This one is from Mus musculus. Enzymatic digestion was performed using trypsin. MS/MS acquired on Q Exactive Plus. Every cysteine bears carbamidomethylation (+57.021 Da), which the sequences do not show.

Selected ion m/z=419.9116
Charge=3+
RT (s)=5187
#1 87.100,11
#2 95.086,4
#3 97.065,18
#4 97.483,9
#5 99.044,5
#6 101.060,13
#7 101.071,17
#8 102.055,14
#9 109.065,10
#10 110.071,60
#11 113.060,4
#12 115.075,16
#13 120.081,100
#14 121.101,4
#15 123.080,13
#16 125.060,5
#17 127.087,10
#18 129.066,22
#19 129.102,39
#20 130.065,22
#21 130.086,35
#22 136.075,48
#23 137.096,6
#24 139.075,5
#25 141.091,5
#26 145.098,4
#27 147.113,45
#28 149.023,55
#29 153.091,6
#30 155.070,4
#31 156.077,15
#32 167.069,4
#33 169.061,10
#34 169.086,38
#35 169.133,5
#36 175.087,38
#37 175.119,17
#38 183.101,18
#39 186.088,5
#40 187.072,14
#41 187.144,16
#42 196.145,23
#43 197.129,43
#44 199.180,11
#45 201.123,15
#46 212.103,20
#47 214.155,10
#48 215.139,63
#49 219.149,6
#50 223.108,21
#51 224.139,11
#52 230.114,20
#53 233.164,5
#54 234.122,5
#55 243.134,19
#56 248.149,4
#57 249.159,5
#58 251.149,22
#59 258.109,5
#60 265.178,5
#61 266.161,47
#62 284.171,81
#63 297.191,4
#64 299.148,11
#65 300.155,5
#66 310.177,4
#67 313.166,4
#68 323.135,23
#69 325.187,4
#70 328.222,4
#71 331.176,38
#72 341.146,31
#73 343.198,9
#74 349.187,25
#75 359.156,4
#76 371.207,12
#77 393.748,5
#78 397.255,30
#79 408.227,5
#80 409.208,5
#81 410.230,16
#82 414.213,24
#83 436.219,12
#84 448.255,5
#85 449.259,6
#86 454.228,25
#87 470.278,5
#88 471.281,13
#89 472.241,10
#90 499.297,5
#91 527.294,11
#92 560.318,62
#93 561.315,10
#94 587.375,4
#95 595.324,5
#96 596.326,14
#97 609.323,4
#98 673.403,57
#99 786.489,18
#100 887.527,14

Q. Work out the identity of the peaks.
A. y1 (147.113), y2 (284.171), y3 (397.255), y4 (560.318), y5 (673.403), y6 (786.489), y6 2+ (393.748), y7 (887.527), b2 (243.134), b3 (300.155), b5 (472.241), y1-H2O (129.102), y1-NH3 (130.086), y2-H2O (266.161), y8-NH3 2+ (471.281), y9-H2O 2+ (499.297), b5-H2O (454.228), a2 (215.139), int GAT-H2O (212.103), int GAT (230.114), int EGA (258.109), int TLL (328.222), int GATL (343.198), int EGAT (359.156), int YIH (414.213), int LYIH (527.294), immonium E (102.055), immonium H (110.071), immonium Y (136.075)

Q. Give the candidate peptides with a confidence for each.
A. IEGATLLYIHK - 99%

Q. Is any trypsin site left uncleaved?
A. Zero missed sites.

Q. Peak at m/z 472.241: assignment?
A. m/z 472.241 is due to b5, that is, the first 5 residues (IEGAT), charge 1+.